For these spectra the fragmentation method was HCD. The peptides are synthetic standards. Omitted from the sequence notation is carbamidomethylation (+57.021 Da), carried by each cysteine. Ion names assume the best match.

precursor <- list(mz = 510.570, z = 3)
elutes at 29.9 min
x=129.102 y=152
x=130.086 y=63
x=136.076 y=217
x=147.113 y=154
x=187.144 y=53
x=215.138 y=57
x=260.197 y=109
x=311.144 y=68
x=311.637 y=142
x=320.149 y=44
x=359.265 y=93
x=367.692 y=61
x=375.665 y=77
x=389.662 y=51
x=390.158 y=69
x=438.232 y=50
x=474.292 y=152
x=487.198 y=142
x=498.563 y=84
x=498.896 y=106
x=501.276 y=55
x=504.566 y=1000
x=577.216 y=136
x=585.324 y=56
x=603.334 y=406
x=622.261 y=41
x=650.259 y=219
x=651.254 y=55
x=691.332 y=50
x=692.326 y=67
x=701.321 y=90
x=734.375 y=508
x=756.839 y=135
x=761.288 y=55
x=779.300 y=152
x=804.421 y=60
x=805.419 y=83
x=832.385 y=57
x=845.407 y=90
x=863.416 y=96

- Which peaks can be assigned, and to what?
  147.113  y1
260.197  y2
359.265  y3
474.292  y4
603.334  y5
734.375  y6
367.692  y6^2
863.416  y7
701.321  y11^2
129.102  y1-18
130.086  y1-17
585.324  y5-18
845.407  y7-18
487.198  b4-17
650.259  b5-17
779.300  b6-17
389.662  b6-18^2
390.158  b6-17^2
577.216  b9-18^2
504.566  p-18^3
136.076  imm. Y

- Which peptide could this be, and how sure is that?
  1. QSKCYEMEDVLK (prob. 0.99)

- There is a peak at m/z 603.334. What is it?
  The annotation at m/z 603.334 is y5, which stands for the last 5 residues (EDVLK), charge 1+.

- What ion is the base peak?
  The m/z 504.566 peak is p-18^3, meaning the whole peptide after loss of water.

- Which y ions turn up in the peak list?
  y1, y2, y3, y4, y5, y6, y7 and y11.